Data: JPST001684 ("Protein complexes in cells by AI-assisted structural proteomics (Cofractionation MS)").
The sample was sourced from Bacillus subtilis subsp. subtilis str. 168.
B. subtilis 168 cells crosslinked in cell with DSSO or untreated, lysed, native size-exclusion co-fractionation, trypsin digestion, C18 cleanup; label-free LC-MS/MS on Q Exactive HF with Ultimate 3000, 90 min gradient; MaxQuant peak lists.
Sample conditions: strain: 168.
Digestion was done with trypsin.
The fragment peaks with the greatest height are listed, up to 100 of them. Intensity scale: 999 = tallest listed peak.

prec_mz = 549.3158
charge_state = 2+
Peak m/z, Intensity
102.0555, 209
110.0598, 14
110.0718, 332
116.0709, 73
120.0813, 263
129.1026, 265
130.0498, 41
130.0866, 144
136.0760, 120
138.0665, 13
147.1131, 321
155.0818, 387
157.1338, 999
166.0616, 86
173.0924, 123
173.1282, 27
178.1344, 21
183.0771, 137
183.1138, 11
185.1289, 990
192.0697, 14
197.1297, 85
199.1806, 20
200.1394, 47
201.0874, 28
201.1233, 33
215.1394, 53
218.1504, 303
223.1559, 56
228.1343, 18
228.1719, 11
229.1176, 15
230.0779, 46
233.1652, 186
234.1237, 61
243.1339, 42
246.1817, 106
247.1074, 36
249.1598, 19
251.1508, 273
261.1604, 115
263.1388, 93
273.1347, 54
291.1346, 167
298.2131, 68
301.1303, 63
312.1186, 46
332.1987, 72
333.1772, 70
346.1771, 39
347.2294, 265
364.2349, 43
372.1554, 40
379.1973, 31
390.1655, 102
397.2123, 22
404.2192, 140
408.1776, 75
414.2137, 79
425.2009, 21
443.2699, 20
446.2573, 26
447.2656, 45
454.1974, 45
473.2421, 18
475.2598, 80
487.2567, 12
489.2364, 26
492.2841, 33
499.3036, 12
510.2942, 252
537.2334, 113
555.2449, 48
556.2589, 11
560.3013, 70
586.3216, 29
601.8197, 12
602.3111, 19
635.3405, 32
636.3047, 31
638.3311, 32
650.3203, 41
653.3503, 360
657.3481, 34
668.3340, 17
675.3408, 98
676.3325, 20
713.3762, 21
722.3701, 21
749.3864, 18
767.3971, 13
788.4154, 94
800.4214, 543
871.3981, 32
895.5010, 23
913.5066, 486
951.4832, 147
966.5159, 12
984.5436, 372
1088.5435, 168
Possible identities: {"IALFE[+14.0157]YTVK": "90%"}
Molecular formula: C54H84N10O14
Calculated monoisotopic mass: 1096.6168 Da
Matched intensity: 62%
Bond coverage: 8 of 8
Protein match: 4-hydroxy-tetrahydrodipicolinate synthase (dapA, Q04796)
Protein's organism: Bacillus subtilis
Stretches of unproven order: none
Peaks accounted for: 147.1131 (y1); 246.1817 (y2); 347.2294 (y3); 510.2942 (y4); 653.3503 (y5); 800.4214 (y6); 913.5066 (y7); 984.5436 (y8); 185.1289 (b2); 298.2131 (b3); 129.1026 (y1-H2O); 130.0866 (y1-NH3); 228.1719 (y2-H2O); 492.2841 (y4-H2O); 635.3405 (y5-H2O); 895.5010 (y7-H2O); 157.1338 (a2); 173.1282 (int. TV-CO); 183.1138 (int. TV-H2O); 201.1233 (int. TV); 233.1652 (int. LF-CO); 261.1604 (int. LF); 263.1388 (int. FE[+14.0157]-CO); 291.1346 (int. FE[+14.0157]); 332.1987 (int. ALF); 390.1655 (int. E[+14.0157]YT-H2O); 404.2192 (int. LFE[+14.0157]); 408.1776 (int. E[+14.0157]YT); 454.1974 (int. FE[+14.0157]Y); 475.2598 (int. ALFE[+14.0157]); 555.2449 (int. FE[+14.0157]YT); 120.0813 (immonium F); 136.0760 (immonium Y)